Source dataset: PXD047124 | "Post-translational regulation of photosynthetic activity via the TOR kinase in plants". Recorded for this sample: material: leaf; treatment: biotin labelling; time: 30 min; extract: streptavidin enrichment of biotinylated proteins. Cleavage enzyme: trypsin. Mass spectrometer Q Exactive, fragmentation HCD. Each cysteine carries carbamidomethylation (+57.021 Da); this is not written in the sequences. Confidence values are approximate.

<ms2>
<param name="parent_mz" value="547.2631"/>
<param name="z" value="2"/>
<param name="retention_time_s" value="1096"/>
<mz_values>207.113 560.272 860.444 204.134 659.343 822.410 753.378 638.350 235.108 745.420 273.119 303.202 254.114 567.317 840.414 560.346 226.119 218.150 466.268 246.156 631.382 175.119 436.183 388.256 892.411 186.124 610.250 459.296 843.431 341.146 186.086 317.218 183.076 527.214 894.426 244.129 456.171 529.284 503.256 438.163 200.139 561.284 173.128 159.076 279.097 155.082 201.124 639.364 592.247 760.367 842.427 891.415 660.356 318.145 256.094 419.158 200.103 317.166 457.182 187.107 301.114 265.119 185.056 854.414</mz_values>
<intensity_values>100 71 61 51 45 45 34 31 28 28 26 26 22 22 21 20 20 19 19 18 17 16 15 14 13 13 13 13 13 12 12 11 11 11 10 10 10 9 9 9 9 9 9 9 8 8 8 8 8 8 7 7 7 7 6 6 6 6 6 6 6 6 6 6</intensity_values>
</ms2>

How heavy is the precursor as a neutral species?
That works out to 1092.512 Da: (m/z − 1.00728) × 2.

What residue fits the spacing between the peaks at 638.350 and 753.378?
Spacing 115.028 -> aspartate (D), residue mass 115.027.

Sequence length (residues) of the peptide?
It has 11 residues.

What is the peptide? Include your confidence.
(pyro)-QAASDATYVGK
Certainty: near certain

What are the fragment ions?
ion	m/z
a2	155.082
b2	183.076
y2-H2O	186.124
y2-NH3	187.107
y2	204.134
a3	226.119
b3	254.114
y3	303.202
b4	341.146
b5-H2O	438.163
b5	456.171
y4	466.268
b6	527.214
y5	567.317
b7-H2O	610.250
y6	638.350
y7	753.378
y8-H2O	822.410
y8	840.414
y9-NH3	894.426

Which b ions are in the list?
b2, b3, b4, b5 and b6.

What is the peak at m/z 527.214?
At m/z 527.214 the ion is b6, which denotes the first 6 residues (QAASDA), charge 1+.

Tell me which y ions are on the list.
y2, y3, y4, y5, y6, y7 and y8.